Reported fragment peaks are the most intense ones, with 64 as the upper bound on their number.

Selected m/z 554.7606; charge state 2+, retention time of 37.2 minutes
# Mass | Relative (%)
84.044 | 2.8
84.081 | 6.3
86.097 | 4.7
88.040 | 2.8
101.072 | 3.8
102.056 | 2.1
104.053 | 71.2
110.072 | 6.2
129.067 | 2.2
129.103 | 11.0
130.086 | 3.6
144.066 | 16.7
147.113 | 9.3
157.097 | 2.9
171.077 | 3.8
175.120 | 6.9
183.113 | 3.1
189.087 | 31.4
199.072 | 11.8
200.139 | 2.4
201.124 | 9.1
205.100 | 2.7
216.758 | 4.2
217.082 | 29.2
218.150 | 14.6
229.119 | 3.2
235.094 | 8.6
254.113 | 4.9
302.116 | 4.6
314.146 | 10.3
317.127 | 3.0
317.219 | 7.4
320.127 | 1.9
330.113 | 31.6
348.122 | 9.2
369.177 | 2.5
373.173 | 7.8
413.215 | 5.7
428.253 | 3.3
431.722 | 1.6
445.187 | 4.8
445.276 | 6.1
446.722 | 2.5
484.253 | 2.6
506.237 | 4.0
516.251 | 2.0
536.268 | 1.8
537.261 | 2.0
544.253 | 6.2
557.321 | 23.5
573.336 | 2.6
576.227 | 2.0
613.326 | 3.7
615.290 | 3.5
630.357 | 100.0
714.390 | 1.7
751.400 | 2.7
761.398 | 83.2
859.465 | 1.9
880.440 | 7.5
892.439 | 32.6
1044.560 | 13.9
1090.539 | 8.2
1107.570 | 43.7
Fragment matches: imm(Q-NH3) 84.044; imm(K-NH3) 84.081; a1 88.040; imm(Q) 101.072; imm(M) 104.053; y1-H2O 129.103; y1-NH3 130.086; y1 147.113; a2 189.087; b2-H2O 199.072; y2-H2O 200.139; y2-NH3 201.124; b2 217.082; y2 218.150; internal GQQ 314.146; internal MGQ 317.127; y3 317.219; a3 320.127; b3-H2O 330.113; b3 348.122; internal GQQV 413.215; y4-NH3 428.253; internal MGQQ 445.187; y4 445.276; y8++ 446.722; y5 573.336; y6-NH3 613.326; y6 630.357; y7 761.398; y8 892.439
Candidates:
1. DTMMGQQVAK (prob. 99%)
Modifications: none
Elemental formula: C44H77N13O16S2
Precursor mass error: +1.2 ppm
Intensity explained: 71%
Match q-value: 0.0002
Organism: Homo sapiens
Neutral mass: 1107.507 Da

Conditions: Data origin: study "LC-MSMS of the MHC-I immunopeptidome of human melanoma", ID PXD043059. The sample analysed here came from Homo sapiens. Recorded for this sample: extract: MHC class I immunoprecipitated peptides. The spectra come from peptides that were not subjected to protease digestion. Recorded on orbitrap.